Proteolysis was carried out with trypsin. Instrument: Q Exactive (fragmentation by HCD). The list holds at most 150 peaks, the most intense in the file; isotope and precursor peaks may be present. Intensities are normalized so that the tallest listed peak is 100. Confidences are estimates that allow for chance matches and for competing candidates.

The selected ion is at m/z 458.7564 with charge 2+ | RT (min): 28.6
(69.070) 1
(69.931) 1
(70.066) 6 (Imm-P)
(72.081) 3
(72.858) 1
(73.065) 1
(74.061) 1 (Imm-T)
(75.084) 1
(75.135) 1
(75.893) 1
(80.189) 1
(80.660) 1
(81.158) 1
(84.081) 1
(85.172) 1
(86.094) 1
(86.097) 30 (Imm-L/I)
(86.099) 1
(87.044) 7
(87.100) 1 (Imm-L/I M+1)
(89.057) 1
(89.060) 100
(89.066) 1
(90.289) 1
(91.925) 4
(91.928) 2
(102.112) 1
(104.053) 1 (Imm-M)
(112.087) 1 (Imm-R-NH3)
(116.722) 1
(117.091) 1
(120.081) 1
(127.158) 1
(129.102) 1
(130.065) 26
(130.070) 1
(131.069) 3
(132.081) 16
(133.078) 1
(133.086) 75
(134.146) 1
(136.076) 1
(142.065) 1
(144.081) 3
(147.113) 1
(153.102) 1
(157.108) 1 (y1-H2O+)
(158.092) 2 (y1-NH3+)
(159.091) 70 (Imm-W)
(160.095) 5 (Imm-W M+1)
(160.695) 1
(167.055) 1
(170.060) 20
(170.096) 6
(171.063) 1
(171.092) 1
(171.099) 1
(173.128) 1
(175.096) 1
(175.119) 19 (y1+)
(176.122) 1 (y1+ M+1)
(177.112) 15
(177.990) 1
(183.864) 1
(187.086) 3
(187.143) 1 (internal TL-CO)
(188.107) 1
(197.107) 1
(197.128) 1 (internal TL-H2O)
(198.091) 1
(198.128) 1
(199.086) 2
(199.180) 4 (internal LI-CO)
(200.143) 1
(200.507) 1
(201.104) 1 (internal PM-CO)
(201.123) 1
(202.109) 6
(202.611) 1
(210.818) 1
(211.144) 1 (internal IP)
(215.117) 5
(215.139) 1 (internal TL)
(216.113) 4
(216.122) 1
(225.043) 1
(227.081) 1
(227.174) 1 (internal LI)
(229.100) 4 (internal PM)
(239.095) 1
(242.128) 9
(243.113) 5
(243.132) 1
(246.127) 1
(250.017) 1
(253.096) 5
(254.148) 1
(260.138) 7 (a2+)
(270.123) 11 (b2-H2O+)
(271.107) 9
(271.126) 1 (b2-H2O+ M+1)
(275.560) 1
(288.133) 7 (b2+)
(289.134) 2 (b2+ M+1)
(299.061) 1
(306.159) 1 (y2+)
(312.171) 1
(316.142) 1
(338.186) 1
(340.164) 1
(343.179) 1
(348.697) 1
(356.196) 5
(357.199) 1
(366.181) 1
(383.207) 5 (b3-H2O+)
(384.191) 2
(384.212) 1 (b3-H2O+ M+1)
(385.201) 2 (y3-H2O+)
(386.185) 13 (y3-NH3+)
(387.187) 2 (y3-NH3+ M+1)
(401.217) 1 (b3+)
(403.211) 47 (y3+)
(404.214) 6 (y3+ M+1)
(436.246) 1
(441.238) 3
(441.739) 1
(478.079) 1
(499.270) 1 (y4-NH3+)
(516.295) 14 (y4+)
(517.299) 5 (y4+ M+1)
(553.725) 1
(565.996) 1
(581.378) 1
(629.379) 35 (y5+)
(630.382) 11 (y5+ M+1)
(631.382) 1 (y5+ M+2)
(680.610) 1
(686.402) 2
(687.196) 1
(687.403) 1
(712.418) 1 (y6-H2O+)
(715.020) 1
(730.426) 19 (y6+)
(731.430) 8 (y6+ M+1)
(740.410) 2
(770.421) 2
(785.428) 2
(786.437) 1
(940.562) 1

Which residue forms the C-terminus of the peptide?
Arginine, symbol R.

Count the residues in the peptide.
7 residues in total.

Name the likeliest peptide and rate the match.
WTLIPMR
Probability: 99%

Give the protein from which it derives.
Formylmethanofuran dehydrogenase subunit B (DNK57_03445, A0A842YQB5, Methanothermobacter thermautotrophicus), residues 282 to 288 (other genes whose proteins hold it: 2).

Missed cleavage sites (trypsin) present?
No missed sites.

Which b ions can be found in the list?
b2 and b3.

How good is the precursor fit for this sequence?
The calculated m/z equals 458.7573; accordingly, the error equals -2.0 ppm.